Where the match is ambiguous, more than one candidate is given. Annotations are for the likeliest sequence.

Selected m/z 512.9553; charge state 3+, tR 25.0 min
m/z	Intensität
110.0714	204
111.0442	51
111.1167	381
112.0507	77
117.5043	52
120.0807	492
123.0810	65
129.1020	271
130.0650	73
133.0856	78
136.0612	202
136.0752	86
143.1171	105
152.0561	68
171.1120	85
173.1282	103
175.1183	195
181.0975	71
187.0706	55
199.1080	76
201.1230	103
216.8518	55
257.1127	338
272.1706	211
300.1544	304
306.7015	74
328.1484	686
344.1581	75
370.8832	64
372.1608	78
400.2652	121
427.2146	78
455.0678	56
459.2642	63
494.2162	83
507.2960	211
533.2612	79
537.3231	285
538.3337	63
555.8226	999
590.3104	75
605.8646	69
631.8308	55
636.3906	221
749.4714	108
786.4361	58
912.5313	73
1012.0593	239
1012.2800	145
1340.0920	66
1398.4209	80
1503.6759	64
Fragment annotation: y(1) +R (175.1183), y(2) +P (272.1706), y(3) +K (400.2652), y(4) +H (537.3231), y(5) +V (636.3906), y(6) +L (749.4714), y(7) +Y (912.5313), y(8)²⁺ +T (507.2960), y(9)²⁺ +P (555.8226), b(2) +[+27.9949]-LD (257.1127), b(3) +A (328.1484), b(4) +V (427.2146), a(3) (300.1544), internal AV-CO (143.1171), internal AV (171.1120), internal PT-H2O (181.0975), internal DA (187.0706), internal PT (199.1080), H immonium (110.0714), Y immonium (136.0752)
What it could be: {"[+27.9949]-LDAVPTYLVHKPR": "highly likely"}
PTMs: formylation on the N-terminus | Formula: C71H113N19O19 | Calculated mass: 1535.8460 Da | Precursor mass error: -1.3 ppm | Share of listed intensity explained: 56% | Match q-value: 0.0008 | Source protein: Dual-specificity RNA pseudouridine synthase RluF (CCNA_00898, A0A0H3C4W2) | Stretches of unproven order: L1-D2

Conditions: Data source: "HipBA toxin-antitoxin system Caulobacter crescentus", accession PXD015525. Organism: Caulobacter vibrioides NA1000. Conditions of this sample: strain: NA1000; material: cells; genotype: wild type; time: exponential phase; medium: PYE; extract: SCX fraction, IMAC phosphopeptide enrichment. The digestion used trypsin. Mass spectrometer Q Exactive, fragmentation HCD.